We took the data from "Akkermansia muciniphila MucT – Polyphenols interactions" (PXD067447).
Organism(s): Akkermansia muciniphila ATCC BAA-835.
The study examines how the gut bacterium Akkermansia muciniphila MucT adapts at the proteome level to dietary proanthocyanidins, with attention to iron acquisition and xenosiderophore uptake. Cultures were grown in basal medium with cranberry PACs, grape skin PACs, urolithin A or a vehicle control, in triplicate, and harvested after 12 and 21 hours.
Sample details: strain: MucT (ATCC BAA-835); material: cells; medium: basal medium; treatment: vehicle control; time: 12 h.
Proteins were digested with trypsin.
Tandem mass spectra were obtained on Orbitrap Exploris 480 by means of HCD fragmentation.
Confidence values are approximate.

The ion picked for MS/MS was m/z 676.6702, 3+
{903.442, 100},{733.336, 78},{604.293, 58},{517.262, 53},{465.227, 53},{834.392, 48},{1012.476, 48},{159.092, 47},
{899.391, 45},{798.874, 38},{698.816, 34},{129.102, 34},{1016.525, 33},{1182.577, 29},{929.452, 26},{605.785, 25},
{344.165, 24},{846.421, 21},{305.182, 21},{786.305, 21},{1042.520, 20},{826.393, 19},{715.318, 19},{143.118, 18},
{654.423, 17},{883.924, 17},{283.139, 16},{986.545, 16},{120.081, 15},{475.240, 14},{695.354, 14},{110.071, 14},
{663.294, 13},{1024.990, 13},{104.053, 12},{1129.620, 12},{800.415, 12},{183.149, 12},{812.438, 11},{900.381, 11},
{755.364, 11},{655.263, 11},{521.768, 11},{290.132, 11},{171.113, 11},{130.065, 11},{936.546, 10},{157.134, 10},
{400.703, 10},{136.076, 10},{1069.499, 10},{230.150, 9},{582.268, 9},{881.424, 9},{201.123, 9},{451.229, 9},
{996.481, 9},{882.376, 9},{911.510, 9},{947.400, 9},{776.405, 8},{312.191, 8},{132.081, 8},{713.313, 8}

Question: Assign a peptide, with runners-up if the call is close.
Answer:
* WMAEHMLLLGIESPDGTK | 99%

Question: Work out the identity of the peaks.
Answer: 903.44 (y9) | 733.34 (y7) | 604.29 (y6) | 517.26 (y5) | 1012.48 (b8) | 159.09 (imm W) | 899.39 (b7) | 129.10 (y1-18) | 1016.53 (y10) | 1182.58 (b10) | 846.42 (y8) | 305.18 (y3) | 786.31 (b6) | 715.32 (y7-18) | 143.12 (internal LG-28) | 110.07 (imm H) | 104.05 (imm M) | 655.26 (b5) | 290.13 (a2) | 171.11 (internal LG) | 230.15 (y2-18)
Looks chimeric with: HSLHPDIEIPITWKWVG, charge 3, m/z 676.70; its peaks: 475.24 (b4) | 776.41 (y6) | 929.45 (b8) | 986.55 (y8)